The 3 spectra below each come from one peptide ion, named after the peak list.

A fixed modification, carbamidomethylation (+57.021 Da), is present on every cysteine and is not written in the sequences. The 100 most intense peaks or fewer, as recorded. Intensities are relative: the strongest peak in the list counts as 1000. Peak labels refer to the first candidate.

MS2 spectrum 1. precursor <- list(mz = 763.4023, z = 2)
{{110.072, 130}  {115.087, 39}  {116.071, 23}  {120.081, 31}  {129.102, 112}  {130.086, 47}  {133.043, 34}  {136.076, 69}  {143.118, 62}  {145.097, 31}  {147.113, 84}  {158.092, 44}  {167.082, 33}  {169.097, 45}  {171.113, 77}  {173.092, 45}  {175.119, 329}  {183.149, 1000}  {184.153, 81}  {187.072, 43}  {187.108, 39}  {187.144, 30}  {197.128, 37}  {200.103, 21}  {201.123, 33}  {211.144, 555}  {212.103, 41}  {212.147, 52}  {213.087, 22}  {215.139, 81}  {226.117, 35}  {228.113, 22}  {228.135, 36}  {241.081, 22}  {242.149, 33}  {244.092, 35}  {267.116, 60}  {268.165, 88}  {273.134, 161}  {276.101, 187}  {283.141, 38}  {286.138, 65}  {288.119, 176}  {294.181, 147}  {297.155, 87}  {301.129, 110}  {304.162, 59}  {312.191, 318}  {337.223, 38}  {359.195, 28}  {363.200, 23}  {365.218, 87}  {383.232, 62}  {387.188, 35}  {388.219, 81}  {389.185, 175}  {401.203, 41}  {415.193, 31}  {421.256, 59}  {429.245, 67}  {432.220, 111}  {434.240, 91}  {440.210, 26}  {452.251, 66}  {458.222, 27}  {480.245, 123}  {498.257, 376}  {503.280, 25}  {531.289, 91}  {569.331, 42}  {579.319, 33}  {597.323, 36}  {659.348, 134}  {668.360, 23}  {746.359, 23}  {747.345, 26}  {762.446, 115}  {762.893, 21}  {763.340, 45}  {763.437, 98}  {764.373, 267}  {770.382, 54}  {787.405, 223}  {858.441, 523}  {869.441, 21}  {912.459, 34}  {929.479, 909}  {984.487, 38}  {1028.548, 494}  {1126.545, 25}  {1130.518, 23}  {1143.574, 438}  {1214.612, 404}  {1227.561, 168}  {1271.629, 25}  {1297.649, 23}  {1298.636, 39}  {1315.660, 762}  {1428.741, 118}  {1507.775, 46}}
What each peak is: 175.119 [y1 +R] | 304.162 [y2 +E] | 432.220 [y3 +Q] | 531.289 [y4 +V] | 659.348 [y5 +Q] | 787.405 [y6 +Q] | 858.441 [y7 +A] | 929.479 [y8 +A] | 1028.548 [y9 +V] | 1143.574 [y10 +D] | 1214.612 [y11 +A] | 1315.660 [y12 +T] | 1428.741 [y13 +L] | 211.144 [b2 +PL] | 312.191 [b3 +T] | 383.232 [b4 +A] | 498.257 [b5 +D] | 597.323 [b6 +V] | 668.360 [b7 +A] | 158.092 [y1-NH3] | 415.193 [y3-NH3] | 770.382 [y6-NH3] | 912.459 [y8-NH3] | 1126.545 [y10-NH3] | 1297.649 [y12-H2O] | 1298.636 [y12-NH3] | 294.181 [b3-H2O] | 365.218 [b4-H2O] | 480.245 [b5-H2O] | 579.319 [b6-H2O] | 183.149 [a2] | 569.331 [a6] | 143.118 [int VA-CO] | 145.097 [int TA-CO] | 171.113 [int VA] | 173.092 [int TA] | 187.072 [int AD] | 187.144 [int LT-CO] | 197.128 [int LT-H2O] | 200.103 [int AQ] | 215.139 [int LT] | 228.135 [int QV] | 242.149 [int VAA] | 286.138 [int ADV] | 288.119 [int TAD] | 387.188 [int TADV] | 401.203 [int LTAD] | 184.153 [a2 iso1] | 212.147 [b2 iso1]
Rank 1: PLTADVAAQQVQER 0.99
Bonds covered: 13 of 13

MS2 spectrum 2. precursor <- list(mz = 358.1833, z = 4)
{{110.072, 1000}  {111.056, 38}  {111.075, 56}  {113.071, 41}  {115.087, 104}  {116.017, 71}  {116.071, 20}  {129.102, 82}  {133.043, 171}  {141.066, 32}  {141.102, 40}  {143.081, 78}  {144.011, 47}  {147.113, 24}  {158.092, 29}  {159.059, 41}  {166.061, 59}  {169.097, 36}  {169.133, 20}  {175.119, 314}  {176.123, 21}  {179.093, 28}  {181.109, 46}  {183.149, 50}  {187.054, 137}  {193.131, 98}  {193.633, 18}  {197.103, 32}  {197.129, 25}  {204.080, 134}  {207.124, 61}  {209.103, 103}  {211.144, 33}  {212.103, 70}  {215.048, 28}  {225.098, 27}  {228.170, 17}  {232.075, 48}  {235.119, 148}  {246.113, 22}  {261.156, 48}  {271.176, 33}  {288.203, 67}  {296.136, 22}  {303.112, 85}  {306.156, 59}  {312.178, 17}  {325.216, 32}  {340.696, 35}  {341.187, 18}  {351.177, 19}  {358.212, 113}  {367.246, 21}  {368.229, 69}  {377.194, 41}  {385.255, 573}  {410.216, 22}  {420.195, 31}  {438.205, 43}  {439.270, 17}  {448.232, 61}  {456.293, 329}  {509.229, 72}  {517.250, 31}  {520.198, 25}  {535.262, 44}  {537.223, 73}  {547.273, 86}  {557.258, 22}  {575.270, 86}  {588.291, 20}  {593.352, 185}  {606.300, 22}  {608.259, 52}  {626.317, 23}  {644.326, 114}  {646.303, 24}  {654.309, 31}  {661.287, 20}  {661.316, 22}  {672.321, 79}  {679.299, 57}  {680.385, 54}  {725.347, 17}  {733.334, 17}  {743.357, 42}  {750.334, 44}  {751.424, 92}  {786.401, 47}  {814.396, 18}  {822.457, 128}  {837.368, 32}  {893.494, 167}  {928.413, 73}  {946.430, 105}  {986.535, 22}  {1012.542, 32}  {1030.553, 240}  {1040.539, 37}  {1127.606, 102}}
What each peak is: 175.119 [y1 +R] | 288.203 [y2 +L] | 385.255 [y3 +P] | 193.131 [y3^2] | 456.293 [y4 +A] | 593.352 [y5 +H] | 680.385 [y6 +S] | 340.696 [y6^2] | 751.424 [y7 +A] | 822.457 [y8 +A] | 893.494 [y9 +A] | 1030.553 [y10 +H] | 1127.606 [y11 +P] | 232.075 [b2 +CA] | 303.112 [b3 +A] | 537.223 [b5 +PH] | 608.259 [b6 +A] | 679.299 [b7 +A] | 750.334 [b8 +A] | 837.368 [b9 +S] | 158.092 [y1-NH3] | 271.176 [y2-NH3] | 367.246 [y3-H2O] | 368.229 [y3-NH3] | 439.270 [y4-NH3] | 1012.542 [y10-H2O] | 661.287 [b7-H2O] | 133.043 [a1] | 204.080 [a2] | 509.229 [a5] | 115.087 [int AA-CO] | 141.102 [int AP-CO] | 143.081 [int AA] | 169.097 [int AP] | 181.109 [int HA-CO] | 183.149 [int PL-CO] | 197.103 [int SH-CO] | 207.124 [int PH-CO] | 209.103 [int HA] | 211.144 [int PL] | 225.098 [int SH] | 235.119 [int PH] | 296.136 [int ASH] | 306.156 [int APH] | 351.177 [int HAAA] | 377.194 [int AAPH] | 448.232 [int PHAAA] | 535.262 [int PHAAAS] | 110.072 [Imm-H] | 111.075 [Imm-H iso1] | 176.123 [y1 iso1] | 193.633 [y3^2 iso1]
Rank 1: CAAPHAAASHAPLR 0.99
Bonds covered: 12 of 13 | Protein: Integrator complex subunit 1 isoform X1 (LOC118275732, A0A9R0EVC6) | Residues: 1888-1901

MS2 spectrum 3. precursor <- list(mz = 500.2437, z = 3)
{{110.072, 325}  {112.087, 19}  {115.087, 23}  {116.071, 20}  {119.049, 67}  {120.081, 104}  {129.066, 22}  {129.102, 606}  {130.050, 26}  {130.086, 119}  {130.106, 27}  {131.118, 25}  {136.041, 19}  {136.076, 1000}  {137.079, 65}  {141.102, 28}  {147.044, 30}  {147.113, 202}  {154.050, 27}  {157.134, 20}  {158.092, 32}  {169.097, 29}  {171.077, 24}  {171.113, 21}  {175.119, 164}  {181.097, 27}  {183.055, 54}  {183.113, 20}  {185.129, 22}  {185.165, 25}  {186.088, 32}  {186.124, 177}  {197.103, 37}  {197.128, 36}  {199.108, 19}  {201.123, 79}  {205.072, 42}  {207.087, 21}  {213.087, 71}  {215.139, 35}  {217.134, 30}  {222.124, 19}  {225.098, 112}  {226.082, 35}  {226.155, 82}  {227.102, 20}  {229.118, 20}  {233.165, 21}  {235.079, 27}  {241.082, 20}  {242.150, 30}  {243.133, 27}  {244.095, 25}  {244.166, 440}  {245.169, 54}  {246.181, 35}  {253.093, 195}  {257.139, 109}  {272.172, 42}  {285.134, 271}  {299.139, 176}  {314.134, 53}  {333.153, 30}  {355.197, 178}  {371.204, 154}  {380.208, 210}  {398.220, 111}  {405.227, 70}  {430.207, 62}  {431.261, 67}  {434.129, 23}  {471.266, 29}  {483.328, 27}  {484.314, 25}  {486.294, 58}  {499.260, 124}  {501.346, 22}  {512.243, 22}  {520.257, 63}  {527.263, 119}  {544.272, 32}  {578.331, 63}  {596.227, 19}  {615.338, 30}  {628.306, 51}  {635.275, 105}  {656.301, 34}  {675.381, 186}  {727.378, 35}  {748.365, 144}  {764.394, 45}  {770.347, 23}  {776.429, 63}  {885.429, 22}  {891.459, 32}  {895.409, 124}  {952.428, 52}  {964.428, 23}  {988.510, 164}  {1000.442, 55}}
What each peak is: 147.113 [y1 +K] | 244.166 [y2 +P] | 486.294 [y4 +LE] | 615.338 [y5 +E] | 285.134 [b2 +HF] | 398.220 [b3 +L] | 527.263 [b4 +E] | 656.301 [b5 +E] | 770.347 [b6 +N] | 129.102 [y1-H2O] | 130.086 [y1-NH3] | 226.155 [y2-H2O] | 355.197 [y3-H2O] | 380.208 [b3-H2O] | 257.139 [a2] | 628.306 [a5] | 110.072 [Imm-H] | 120.081 [Imm-F] | 130.106 [y1-H2O iso1] | 245.169 [y2 iso1]
Rank 1: HFLEENNELEPK 0.99
Bonds covered: 9 of 11

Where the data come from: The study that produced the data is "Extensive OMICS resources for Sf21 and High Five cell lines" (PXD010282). Organisms in this study: Spodoptera frugiperda and Trichoplusia ni. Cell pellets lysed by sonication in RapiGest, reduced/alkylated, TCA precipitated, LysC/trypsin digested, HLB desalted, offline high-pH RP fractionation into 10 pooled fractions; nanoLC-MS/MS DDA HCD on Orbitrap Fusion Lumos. Protease for the digest: trypsin. Multiply charged fragments may be listed at their singly charged m/z, since the data were charge-deconvoluted.